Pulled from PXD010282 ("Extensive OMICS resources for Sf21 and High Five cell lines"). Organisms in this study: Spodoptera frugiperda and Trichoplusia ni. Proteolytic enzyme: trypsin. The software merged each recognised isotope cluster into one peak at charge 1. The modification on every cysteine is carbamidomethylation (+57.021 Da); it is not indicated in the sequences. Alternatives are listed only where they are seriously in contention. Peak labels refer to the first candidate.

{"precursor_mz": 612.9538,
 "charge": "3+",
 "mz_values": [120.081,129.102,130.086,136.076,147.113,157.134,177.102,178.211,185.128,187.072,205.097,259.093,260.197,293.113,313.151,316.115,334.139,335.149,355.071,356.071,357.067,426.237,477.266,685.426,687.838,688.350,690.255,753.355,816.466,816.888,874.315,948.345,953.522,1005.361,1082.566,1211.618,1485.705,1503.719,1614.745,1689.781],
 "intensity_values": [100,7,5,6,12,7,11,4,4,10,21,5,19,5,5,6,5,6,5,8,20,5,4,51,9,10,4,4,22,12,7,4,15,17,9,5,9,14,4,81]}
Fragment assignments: y1+ +K at 147.113, y2+ +L at 260.197, y6+ at 685.426, y7+ +M at 816.466, y8+ +H at 953.522, y8++ at 477.266, y9+ +E at 1082.566, y10+ +E at 1211.618, y11++ +Y at 687.838, y12+ +E at 1503.719, y13++ +E at 816.888, y14+ +G at 1689.781, b2+ +FG at 205.097, b3+ +E at 334.139, y1-H2O+ at 129.102, y1-NH3+ at 130.086, y12-H2O+ at 1485.705, y13-H2O+ at 1614.745, a2+ at 177.102, internal-GE at 187.072, internal-EE at 259.093, internal-EY at 293.113, internal-PNT at 313.151, internal-GEE at 316.115, internal-PNTI at 426.237, F immonium at 120.081, Y immonium at 136.076
Putative IDs:
  FGEEYEEHMPNTILK (very strong)
Modifications: none
Elemental formula: C82H121N19O27S
Error: -0.2 ppm
Intensity explained: 82%
Source protein: Fatty acid-binding protein-like (LOC113491740, A0A7E5V8S4)
Position in protein: 66-80
Neutral mass: 1835.840 Da
Order taken from the database: P10-I13